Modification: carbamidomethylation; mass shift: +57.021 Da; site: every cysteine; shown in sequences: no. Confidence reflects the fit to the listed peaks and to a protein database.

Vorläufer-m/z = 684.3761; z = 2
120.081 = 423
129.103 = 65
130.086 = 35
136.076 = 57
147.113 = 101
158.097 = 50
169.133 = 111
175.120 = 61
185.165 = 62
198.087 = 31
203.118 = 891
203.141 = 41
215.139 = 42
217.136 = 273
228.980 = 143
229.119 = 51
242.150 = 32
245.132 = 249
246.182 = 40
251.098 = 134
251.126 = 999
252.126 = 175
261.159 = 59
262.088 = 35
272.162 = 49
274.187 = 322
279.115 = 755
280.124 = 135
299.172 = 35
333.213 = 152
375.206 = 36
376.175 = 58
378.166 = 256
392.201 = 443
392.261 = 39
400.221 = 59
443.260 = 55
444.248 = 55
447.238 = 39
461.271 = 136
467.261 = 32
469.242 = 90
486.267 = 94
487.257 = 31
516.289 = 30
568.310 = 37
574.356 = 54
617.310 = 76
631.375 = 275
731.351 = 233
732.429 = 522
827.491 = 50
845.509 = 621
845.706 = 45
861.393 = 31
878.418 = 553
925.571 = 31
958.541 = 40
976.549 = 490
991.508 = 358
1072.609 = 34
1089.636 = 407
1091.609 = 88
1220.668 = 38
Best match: FMLMLTGLQSVK (0.99)
Elemental formula: C62H106N14O16S2
Calculated mass: 1366.7353 Da
Precursor error: +1.7 ppm
Matched intensity: 60%
Cleavages seen: 11 of 11
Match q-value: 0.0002
Measured neutral mass: 1366.738 Da
Residues the ladder does not order: none
Peak labels: Imm-F at 120.081; y1-H2O+ at 129.103; y1-NH3+ at 130.086; y1+ at 147.113; internal LT at 215.139; internal ML-CO at 217.136; internal LQ at 242.150; internal ML at 245.132; y2+ at 246.182; a2+ at 251.126; internal LTG at 272.162; b2+ at 279.115; internal GLQ at 299.172; y3+ at 333.213; internal MLM at 376.175; b3+ at 392.201; internal TGLQ at 400.221; y4-H2O+ at 443.260; y4-NH3+ at 444.248; y4+ at 461.271; y5+ at 574.356; y6+ at 631.375; y7+ at 732.429; y8-H2O+ at 827.491; y8+ at 845.509; y9-H2O+ at 958.541; y9+ at 976.549; y10-NH3+ at 1072.609; y10+ at 1089.636; y11+ at 1220.668

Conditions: Sample conditions: organism: Metallosphaera javensis and Candidatus Micrarchaeota ARM-1; material: whole cells; treatment: co-culture with symbiont ARM-1. Cleaved with trypsin. Peptides were fragmented with HCD and the spectra were recorded on Orbitrap Exploris 480.